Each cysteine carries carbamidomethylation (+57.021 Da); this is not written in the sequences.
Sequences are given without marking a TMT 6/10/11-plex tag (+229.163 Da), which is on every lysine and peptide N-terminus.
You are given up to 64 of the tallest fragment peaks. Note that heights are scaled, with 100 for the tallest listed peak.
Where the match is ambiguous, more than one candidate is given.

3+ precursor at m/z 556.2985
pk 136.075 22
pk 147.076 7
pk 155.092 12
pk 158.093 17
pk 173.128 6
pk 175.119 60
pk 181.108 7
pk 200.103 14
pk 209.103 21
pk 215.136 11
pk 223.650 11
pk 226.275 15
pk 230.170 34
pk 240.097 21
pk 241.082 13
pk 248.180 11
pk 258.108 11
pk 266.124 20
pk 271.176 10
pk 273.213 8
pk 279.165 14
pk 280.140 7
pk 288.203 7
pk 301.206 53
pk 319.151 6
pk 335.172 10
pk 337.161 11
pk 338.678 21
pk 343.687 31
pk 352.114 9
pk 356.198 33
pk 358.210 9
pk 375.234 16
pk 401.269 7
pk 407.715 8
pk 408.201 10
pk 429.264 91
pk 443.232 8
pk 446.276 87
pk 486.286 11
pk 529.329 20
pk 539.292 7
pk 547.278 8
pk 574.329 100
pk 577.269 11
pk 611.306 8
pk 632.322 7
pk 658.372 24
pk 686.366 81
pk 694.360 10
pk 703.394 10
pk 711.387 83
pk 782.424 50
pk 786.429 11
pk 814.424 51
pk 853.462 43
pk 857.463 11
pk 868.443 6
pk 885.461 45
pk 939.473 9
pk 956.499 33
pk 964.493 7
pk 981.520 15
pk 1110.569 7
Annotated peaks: [(175.119, "y1+"), (288.203, "y2+"), (375.234, "y3+"), (446.276, "y4+"), (574.329, "y5+"), (711.387, "y6+"), (356.198, "y6++"), (782.424, "y7+"), (853.462, "y8+"), (981.520, "y9+"), (1110.569, "y10+"), (301.206, "b1+"), (429.264, "b2+"), (686.366, "b4+"), (814.424, "b5+"), (885.461, "b6+"), (956.499, "b7+"), (547.278, "b8++"), (611.306, "b9++"), (158.093, "y1-NH3+"), (271.176, "y2-NH3+"), (358.210, "y3-NH3+"), (694.360, "y6-NH3+"), (964.493, "y9-NH3+"), (939.473, "b7-NH3+"), (273.213, "a1+"), (401.269, "a2+"), (529.329, "a3+"), (658.372, "a4+"), (786.429, "a5+"), (857.463, "a6+"), (181.108, "int(AH-CO)"), (200.103, "int(QA)"), (209.103, "int(AH)"), (240.097, "int(QE-H2O)"), (258.108, "int(QE)"), (266.124, "int(HQ)"), (280.140, "int(AAH)"), (337.161, "int(AHQ)"), (408.201, "int(QAAH)"), (230.170, "whole tag")]
Possible identities: {"AQQEQAAHQASLR": "99%"}
Chemical formula: C66[13C]4H116N23[15N]O23
Monoisotopic mass: 1665.8750 Da
Bond coverage: 12 of 12
Taxon: Homo sapiens
Measured neutral mass: 1665.874 Da

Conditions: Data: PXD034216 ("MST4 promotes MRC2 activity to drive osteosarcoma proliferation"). Species: Homo sapiens. Recorded for this sample: strain: SaOS-2; material: osteosarcoma cells; tmt mix: MST4 overexpression and empty vector control, three replicates each. Proteolysis was carried out with trypsin. MS instrument: Orbitrap Fusion | fragmentation: HCD.